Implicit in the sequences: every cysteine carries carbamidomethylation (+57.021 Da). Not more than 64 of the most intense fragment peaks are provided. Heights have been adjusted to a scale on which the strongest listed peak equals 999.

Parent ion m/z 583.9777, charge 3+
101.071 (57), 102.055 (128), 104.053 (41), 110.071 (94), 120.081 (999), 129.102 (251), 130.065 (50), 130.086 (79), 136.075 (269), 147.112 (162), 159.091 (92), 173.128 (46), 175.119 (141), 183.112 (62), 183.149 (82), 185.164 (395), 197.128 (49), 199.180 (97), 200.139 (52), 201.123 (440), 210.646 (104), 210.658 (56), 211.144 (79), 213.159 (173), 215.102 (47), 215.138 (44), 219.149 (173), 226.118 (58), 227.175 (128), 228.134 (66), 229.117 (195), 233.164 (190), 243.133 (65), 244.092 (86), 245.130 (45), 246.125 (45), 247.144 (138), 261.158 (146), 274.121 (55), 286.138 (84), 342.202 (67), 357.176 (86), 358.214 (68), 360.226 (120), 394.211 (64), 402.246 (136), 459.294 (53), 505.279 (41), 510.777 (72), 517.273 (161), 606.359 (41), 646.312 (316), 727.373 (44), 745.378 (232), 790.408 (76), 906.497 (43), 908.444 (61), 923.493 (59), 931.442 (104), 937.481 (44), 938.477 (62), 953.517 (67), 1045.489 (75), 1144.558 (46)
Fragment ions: 102.055 imm. E, 120.081 imm. F, 175.119 y1, 185.164 a2, 213.159 b2, 286.138 int GEV, 360.226 b3, 394.211 int FVF, 402.246 y3, 459.294 b4, 517.273 y4, 606.359 b5, 646.312 y5, 727.373 y6-H2O, 745.378 y6, 931.442 y8, 1045.489 y9, 1144.558 y10
Candidate peptides:
1. VLFVFVNGEVEDNLR - almost certain, 99%
PTMs: none | Molecular formula: C80H124N20O24 | Calculated mass: 1748.9097 Da | Intensity explained: 43% | Backbone bonds with an ion: 11 of 14 | Source protein: Protein disulfide-isomerase (LOC116295368, A0A6P8I2E5) | Observed mass: 1748.911 Da | Stretches of unproven order: V1-L2, G8-E9, N13-L14

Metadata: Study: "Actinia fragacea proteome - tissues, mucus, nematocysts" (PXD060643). The origin of the sample is Actinia fragacea. Sample conditions: material: nematocysts; extract: SDT buffer protein extract, trypsin digest. The peptides come from proteins digested with trypsin. Instrument of acquisition: Q Exactive HF.